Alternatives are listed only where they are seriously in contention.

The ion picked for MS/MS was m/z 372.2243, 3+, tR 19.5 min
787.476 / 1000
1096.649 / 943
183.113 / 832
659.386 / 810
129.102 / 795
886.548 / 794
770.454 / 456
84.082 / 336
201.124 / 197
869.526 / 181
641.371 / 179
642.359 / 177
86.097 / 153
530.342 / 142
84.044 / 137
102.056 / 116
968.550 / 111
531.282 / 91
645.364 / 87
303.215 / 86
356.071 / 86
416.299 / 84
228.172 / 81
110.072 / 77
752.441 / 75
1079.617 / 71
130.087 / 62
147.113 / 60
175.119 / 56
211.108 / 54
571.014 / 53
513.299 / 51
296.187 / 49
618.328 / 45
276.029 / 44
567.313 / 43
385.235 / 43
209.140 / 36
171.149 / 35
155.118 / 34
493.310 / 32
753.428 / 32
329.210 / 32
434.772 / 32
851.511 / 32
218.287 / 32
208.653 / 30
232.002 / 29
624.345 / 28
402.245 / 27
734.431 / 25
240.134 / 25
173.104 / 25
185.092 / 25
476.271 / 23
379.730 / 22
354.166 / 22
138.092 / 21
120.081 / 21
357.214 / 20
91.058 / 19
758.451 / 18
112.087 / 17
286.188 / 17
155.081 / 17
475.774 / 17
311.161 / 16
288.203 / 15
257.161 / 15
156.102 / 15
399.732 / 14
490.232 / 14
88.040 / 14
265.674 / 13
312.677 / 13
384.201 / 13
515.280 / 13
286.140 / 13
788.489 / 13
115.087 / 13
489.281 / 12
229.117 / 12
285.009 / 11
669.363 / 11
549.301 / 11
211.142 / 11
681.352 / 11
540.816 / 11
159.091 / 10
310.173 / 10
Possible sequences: {"EVVKENIRK": "very strong, 99%"}
Mods: none
Chemical formula: C48H87N15O15
Share of listed intensity explained: 66%
Backbone bonds with an ion: 8 of 8
From protein: Metalloendopeptidase OMA1, mitochondrial (OMA1, Q96E52)
Residues: 182-190
Taxon: Homo sapiens
Observed mass: 1113.651 Da
Stretches of unproven order: none
Peaks accounted for:
mz,ion
787.48,y(6)
659.39,y(5)
129.10,y(1)-H2O
886.55,y(7)
770.45,y(6)-NH3
84.08,immonium K-NH3
201.12,a(2)
869.53,y(7)-NH3
641.37,y(5)-H2O
642.36,y(5)-NH3
86.10,immonium L/I
530.34,y(4)
84.04,immonium E-H2O
102.06,a(1)
968.55,b(8)
303.22,y(2)
416.30,y(3)
228.17,internal-VK
130.09,y(1)-NH3
147.11,y(1)
211.11,b(2)-H2O
296.19,y(7)+++
567.31,b(5)-H2O
385.24,y(6)-H2O++
493.31,y(8)++
329.21,y(8)+++
434.77,y(7)-H2O++
208.65,y(3)++
476.27,b(8)-NH3++
357.21,internal-VKE
112.09,immonium R-NH3
286.19,y(2)-NH3
475.77,b(8)-H2O++
257.16,y(4)-NH3++
265.67,y(4)++
229.12,b(2)
681.35,b(6)-H2O
310.17,b(3)-H2O

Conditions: Sample species: Homo sapiens. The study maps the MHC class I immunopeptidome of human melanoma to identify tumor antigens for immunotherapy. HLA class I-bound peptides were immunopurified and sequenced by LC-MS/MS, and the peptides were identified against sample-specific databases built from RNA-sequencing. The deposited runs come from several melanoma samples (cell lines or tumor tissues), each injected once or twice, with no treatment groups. Experimental condition: extract: MHC class I immunoprecipitated peptides. Take into account that no protease digestion was applied to these peptides. What were the spectra measured on? orbitrap.